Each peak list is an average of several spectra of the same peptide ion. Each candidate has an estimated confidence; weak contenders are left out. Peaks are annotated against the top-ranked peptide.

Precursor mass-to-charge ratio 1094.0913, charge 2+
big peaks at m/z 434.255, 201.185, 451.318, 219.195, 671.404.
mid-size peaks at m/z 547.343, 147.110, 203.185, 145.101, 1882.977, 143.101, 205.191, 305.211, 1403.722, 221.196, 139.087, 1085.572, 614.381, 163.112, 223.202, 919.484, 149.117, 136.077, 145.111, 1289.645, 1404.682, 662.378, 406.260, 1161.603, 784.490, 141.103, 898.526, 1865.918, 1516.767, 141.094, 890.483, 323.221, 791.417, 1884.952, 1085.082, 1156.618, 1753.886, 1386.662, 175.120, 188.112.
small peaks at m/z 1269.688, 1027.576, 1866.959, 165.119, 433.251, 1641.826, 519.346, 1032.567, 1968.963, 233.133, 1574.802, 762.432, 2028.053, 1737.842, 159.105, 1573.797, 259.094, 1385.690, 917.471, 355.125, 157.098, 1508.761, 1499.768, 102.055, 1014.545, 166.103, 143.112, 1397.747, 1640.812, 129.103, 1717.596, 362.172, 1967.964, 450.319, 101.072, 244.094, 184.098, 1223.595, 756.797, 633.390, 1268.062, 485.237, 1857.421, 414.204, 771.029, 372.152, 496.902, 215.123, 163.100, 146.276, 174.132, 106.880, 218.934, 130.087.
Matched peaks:
451.318: y1
614.381: y2
671.404: y3
784.490: y4
898.526: y5
1027.576: y6
1156.618: y7
1269.688: y8
1397.747: y9
1640.812: y11
1753.886: y12
434.255: b1
547.343: b2
1289.645: b8
1403.722: b9
1516.767: b10
1573.797: b11
1508.761: y10-H2O
1014.545: b6-NH3
1385.690: b9-H2O
1386.662: b9-NH3
1499.768: b10-NH3
406.260: a1
519.346: a2
633.390: a3
1085.082: parent-H2O++
1085.572: parent-NH3++
372.152: internal NEQ
414.204: internal ENLG
485.237: internal LNEQ
101.072: Imm-Q
102.055: Imm-E
136.077: Imm-Y
305.211: tag ion
1574.802: b11 13C
Proposed sequence: [iTRAQ8plex]-ELNEQLEENLGYK[iTRAQ8plex] (firm)
Modified residues: an iTRAQ 8-plex tag on the N-terminus and an iTRAQ 8-plex tag on K13
Matched intensity: 43%
Bonds covered: 11 of 12

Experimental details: Taxon: Escherichia coli. Note that fragmentation was by HCD.